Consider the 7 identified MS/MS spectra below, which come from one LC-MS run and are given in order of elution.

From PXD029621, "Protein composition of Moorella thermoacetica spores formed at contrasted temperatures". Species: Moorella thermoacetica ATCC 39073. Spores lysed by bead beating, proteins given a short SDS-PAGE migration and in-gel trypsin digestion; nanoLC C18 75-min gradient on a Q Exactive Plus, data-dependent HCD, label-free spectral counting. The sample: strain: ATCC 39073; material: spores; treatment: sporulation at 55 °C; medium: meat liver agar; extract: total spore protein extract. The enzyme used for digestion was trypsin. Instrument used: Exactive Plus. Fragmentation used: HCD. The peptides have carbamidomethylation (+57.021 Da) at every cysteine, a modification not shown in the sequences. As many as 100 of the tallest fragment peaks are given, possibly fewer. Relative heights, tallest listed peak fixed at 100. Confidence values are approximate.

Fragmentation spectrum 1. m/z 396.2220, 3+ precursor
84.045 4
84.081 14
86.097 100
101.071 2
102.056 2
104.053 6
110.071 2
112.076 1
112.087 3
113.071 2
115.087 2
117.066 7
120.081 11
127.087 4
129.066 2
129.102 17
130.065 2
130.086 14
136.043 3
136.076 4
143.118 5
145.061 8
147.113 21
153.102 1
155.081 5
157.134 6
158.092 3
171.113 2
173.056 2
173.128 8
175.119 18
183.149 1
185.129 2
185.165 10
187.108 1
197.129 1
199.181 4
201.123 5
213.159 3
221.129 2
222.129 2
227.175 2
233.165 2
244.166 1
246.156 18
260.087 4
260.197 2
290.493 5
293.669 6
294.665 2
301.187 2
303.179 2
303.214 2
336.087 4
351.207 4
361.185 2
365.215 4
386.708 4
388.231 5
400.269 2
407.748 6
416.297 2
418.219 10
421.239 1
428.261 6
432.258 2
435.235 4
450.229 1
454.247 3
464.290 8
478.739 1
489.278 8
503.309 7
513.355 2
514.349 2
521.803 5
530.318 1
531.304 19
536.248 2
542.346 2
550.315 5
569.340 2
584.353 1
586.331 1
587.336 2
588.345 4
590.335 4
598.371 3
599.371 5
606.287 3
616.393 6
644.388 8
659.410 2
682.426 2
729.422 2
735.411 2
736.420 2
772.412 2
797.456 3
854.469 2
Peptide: SGDLLLARDAR, firm
Monoisotopic mass: 1185.6466 Da
Fragment assignments: 86.097 [imm. L/I]; 175.119 [y1]; 246.156 [y2]; 464.290 [y8 2+]; 145.061 [b2]; 117.066 [a2]; 407.748 [y7 2+]; 521.803 [y9 2+]; 550.315 [y10 2+]; 260.087 [b3]; 351.207 [y6 2+]; 797.456 [y7-NH3]; 158.092 [y1-NH3]; 112.087 [imm. R-NH3]; 294.665 [y5 2+]; 361.185 [y3]

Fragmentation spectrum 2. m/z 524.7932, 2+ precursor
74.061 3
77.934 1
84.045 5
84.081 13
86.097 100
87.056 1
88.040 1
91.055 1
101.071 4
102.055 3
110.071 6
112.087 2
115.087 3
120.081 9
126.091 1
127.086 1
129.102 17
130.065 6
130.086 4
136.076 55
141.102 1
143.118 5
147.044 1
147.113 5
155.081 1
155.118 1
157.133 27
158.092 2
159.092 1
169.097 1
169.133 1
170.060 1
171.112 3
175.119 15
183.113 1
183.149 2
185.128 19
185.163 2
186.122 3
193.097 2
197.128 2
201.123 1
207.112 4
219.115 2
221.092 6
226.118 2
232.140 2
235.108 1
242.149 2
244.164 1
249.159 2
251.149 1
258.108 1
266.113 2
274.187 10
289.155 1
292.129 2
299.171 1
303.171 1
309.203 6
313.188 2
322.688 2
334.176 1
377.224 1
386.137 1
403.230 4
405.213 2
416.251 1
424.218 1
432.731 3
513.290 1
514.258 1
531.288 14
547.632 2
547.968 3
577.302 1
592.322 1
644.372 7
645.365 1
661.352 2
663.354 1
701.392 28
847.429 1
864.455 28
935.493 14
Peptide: IAYGIQEVR, firm
Monoisotopic mass: 1047.5713 Da
Fragment assignments: 86.097 [imm. L/I]; 136.076 [imm. Y]; 864.455 [y7]; 701.392 [y6]; 157.133 [a2]; 185.128 [b2]; 175.119 [y1]; 531.288 [y4]; 935.493 [y8]; 274.187 [y2]; 644.372 [y5]; 221.092 [YG internal]; 143.118 [GI-CO internal]; 84.045 [imm. E-H2O]; 403.230 [y3]; 207.112 [AY-CO internal]; 101.071 [imm. Q]; 102.055 [imm. E]; 432.731 [y7 2+]; 171.112 [GI internal]; 292.129 [AYG internal]; 112.087 [imm. R-NH3]; 158.092 [y1-NH3]; 193.097 [YG-CO internal]; 242.149 [IQ internal]; 405.213 [b4]; 322.688 [y5 2+]; 514.258 [y4-NH3]; 299.171 [GIQ internal]; 235.108 [AY internal]; 334.176 [YGI internal]; 424.218 [y7-NH3 2+]; 258.108 [QE internal]; 847.429 [y7-NH3]

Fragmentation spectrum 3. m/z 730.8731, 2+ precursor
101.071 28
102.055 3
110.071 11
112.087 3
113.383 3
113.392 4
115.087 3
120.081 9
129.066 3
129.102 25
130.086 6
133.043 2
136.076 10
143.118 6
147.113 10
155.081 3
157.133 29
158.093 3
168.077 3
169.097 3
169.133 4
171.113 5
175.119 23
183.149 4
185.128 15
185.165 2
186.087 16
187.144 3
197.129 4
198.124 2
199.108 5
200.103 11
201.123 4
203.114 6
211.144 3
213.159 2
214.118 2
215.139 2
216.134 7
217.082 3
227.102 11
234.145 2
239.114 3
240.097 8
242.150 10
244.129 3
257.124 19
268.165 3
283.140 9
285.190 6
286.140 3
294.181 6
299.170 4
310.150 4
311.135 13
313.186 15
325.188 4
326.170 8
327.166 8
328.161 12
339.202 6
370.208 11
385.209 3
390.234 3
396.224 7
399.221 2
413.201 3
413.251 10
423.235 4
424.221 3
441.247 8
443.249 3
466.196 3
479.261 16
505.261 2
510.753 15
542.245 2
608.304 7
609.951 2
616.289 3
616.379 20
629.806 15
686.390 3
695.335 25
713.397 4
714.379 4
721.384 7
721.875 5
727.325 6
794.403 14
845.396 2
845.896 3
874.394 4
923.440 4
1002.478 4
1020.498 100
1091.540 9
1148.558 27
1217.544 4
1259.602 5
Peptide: ALQGAPEVSEGQFK, firm
Monoisotopic mass: 1459.7307 Da
Fragment assignments: 1020.498 [y9]; 157.133 [a2]; 101.071 [imm. Q]; 1148.558 [y11]; 695.335 [y6]; 129.102 [y1-H2O]; 257.124 [QGA internal]; 479.261 [y4]; 186.087 [QG internal]; 313.186 [b3]; 629.806 [y12-H2O 2+]; 510.753 [y9 2+]; 185.128 [b2]; 794.403 [y7]; 227.102 [PE internal]; 370.208 [b4]; 413.251 [a5]; 147.113 [y1]; 242.150 [LQ internal]; 1091.540 [y10]; 120.081 [imm. F]; 441.247 [b5]; 326.170 [PEV internal]; 608.304 [y5]; 285.190 [a3]; 294.181 [y2]; 130.086 [y1-NH3]; 199.108 [PE-CO internal]; 923.440 [y8]; 299.170 [LQG internal]; 423.235 [b5-H2O]; 129.066 [GA internal]; 217.082 [SE internal]; 413.201 [PEVS internal]; 424.221 [b5-NH3]; 158.093 [QG-CO internal]; 169.097 [AP internal]; 102.055 [imm. E]; 542.245 [PEVSE internal]

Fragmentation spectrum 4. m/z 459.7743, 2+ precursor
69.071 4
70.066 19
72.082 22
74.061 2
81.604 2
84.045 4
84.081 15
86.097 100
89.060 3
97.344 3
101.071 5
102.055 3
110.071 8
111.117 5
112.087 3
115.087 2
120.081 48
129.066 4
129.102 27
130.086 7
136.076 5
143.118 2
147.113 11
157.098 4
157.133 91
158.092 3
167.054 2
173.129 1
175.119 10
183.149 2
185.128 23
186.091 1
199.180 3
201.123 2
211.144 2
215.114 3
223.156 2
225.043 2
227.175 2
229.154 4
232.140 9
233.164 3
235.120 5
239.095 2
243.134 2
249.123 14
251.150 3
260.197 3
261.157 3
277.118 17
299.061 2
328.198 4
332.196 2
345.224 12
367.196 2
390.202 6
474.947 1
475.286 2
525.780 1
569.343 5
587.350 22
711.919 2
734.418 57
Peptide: AIFELLGR, firm
Monoisotopic mass: 917.5335 Da
Fragment assignments: 86.097 [imm. L/I]; 157.133 [a2]; 734.418 [y6]; 120.081 [imm. F]; 185.128 [b2]; 587.350 [y5]; 277.118 [FE internal]; 249.123 [FE-CO internal]; 345.224 [y3]; 175.119 [y1]; 232.140 [y2]; 390.202 [IFE internal]; 569.343 [y5-H2O]; 328.198 [y3-NH3]; 84.045 [imm. E-H2O]; 102.055 [imm. E]; 158.092 [y1-NH3]; 215.114 [y2-NH3]; 112.087 [imm. R-NH3]; 199.180 [LL-CO internal]; 332.196 [b3]; 227.175 [LL internal]; 243.134 [EL internal]

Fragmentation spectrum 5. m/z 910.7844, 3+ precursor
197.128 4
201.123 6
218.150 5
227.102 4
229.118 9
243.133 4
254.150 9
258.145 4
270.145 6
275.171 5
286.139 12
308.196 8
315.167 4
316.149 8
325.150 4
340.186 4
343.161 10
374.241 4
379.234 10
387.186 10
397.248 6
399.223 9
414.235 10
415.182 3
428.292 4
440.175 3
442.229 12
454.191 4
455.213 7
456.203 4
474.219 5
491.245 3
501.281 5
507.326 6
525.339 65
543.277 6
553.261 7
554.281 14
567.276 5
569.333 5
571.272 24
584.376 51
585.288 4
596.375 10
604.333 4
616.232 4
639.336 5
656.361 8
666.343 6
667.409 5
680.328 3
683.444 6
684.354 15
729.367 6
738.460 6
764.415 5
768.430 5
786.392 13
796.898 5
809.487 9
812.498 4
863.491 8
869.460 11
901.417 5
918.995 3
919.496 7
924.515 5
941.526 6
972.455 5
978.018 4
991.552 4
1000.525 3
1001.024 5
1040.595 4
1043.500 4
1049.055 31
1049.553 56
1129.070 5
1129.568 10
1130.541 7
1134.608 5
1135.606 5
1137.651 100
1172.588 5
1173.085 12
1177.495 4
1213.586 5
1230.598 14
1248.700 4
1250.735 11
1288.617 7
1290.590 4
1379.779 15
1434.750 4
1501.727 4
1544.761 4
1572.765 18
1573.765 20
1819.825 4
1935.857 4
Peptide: ASLDSCPYVSDAAREALDAAAAPPIAK, firm
Monoisotopic mass: 2729.3330 Da
Fragment assignments: 525.339 [y5]; 1049.553 [y21 2+ isotope]; 1049.055 [y21 2+]; 1173.085 [y23 2+ isotope]; 869.460 [y18 2+]; 1129.568 [y22 2+ isotope]; 379.234 [APPI internal]; 596.375 [y6]; 387.186 [b4]; 254.150 [b3-H2O]; 809.487 [y9]; 308.196 [PPI internal]; 316.149 [SLD internal]; 919.496 [y19 2+ isotope]; 201.123 [y2-NH3]; 1129.070 [y22 2+]; 667.409 [y7]; 218.150 [y2]; 474.219 [b5]; 768.430 [y16 2+]; 1172.588 [y23 2+]; 924.515 [y10]; 1001.024 [y20 2+ isotope]; 918.995 [y19 2+]; 1000.525 [y20 2+]

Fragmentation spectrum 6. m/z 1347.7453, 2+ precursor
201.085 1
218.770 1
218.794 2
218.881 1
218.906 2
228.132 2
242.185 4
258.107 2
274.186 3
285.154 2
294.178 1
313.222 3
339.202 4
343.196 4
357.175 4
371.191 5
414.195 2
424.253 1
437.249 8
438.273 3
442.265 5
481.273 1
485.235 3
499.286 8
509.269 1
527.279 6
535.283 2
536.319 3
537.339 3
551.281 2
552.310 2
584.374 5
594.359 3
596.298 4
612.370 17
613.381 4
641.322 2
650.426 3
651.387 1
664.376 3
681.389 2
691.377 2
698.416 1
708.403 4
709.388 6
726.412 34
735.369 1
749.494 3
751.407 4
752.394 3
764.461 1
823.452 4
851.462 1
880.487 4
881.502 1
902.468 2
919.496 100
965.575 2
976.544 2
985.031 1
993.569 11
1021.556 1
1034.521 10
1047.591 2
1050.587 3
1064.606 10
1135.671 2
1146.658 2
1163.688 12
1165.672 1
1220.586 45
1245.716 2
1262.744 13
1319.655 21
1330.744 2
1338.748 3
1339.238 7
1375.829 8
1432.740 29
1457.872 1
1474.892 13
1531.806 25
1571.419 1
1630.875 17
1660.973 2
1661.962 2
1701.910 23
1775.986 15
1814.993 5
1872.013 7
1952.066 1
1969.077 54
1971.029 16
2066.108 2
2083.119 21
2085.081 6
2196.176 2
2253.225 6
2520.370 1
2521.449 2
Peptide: LKAEGINPGLAVVLVGEDPASQVYVR, firm
Monoisotopic mass: 2693.4752 Da; Protein match: Bifunctional protein FolD (folD, Q2RIB4)
Fragment assignments: 919.496 [y8]; 1969.077 [y19]; 1220.586 [y11]; 726.412 [b7]; 1432.740 [y13]; 1531.806 [y14]; 1701.910 [y16]; 2083.119 [y20]; 1319.655 [y12]; 612.370 [b6]; 1630.875 [y15]; 1775.986 [b18]; 1474.892 [b15]; 1262.744 [b13]; 993.569 [b10]; 1034.521 [y9]; 1064.606 [b11]; 1375.829 [b14]; 499.286 [b5]; 437.249 [y3]; 1872.013 [y18]; 1339.238 [precursor-NH3 2+]; 709.388 [b7-NH3]; 2253.225 [y22]; 442.265 [b4]; 584.374 [a6]; 371.191 [AEGI internal]; 1814.993 [y17]; 339.202 [PGLA internal]; 242.185 [b2]; 708.403 [b7-H2O]; 880.487 [b9]; 751.407 [y6]; 664.376 [y5]; 536.319 [y4]; 537.339 [PGLAVV internal]; 594.359 [b6-H2O]; 313.222 [b3]; 438.273 [PGLAV internal]; 274.186 [y2]; 902.468 [y8-NH3]; 414.195 [EGIN internal]; 285.154 [GIN internal]; 1146.658 [b12-NH3]; 258.107 [AEG internal]; 965.575 [a10]; 976.544 [b10-NH3]; 228.132 [IN internal]; 1245.716 [b13-NH3]; 698.416 [a7]; 481.273 [b5-H2O]; 985.031 [y19 2+]; 851.462 [y16 2+]; 2520.370 [b25]; 1457.872 [b15-NH3]; 424.253 [b4-H2O]; 201.085 [AE internal]

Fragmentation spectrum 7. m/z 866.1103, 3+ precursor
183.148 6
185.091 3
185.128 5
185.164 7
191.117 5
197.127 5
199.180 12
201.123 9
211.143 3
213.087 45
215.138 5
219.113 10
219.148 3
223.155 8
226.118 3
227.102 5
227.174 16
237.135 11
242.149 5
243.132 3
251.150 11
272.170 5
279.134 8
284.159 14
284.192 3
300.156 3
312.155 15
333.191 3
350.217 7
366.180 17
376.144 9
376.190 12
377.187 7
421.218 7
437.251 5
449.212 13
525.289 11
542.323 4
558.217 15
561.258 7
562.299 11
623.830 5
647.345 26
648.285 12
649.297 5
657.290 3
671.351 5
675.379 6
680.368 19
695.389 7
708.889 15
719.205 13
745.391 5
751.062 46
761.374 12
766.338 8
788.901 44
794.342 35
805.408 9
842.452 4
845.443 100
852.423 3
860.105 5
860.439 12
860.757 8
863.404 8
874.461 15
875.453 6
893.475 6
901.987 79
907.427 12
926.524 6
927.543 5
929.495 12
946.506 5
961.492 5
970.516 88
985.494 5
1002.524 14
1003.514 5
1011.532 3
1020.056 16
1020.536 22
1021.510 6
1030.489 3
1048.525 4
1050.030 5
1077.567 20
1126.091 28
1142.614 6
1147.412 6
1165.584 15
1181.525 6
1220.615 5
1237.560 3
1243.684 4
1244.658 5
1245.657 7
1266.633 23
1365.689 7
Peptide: [Gln->pyro-Glu]-QAYPDVHIICGLSNVSFGLPNRR, firm
Monoisotopic mass: 2595.3016 Da
Fragment assignments: 845.443 [y15 2+]; 970.516 [y17 2+]; 901.987 [y16 2+]; 751.062 [y20 3+]; 213.087 [PD internal]; 788.901 [y14 2+]; 794.342 [b7]; 1126.091 [y20 2+]; 1077.567 [y19 2+]; 680.368 [y12 2+]; 1020.056 [y18 2+]; 227.174 [II internal]; 558.217 [b5]; 708.889 [y13 2+]; 312.155 [PDV internal]; 449.212 [PDVH internal]; 907.427 [b8]; 860.439 [precursor-NH3 3+]; 929.495 [y8-NH3]; 199.180 [II-CO internal]; 525.289 [y4-NH3]; 251.150 [HI internal]; 562.299 [PDVHI internal]; 237.135 [VH internal]; 201.123 [LS internal]; 223.155 [HI-CO internal]; 695.389 [y6-NH3]; 350.217 [VHI internal]; 183.148 [LP-CO internal]; 1142.614 [y10-NH3]; 675.379 [PDVHII internal]; 893.475 [y16-NH3 2+]; 623.830 [y11 2+]; 946.506 [y8]; 860.105 [precursor-H2O 3+]; 842.452 [y7-NH3]; 542.323 [y4]; 1237.560 [b11]; 185.091 [PD-CO internal]; 657.290 [b6]; 211.143 [LP internal]; 1011.532 [y18-NH3 2+]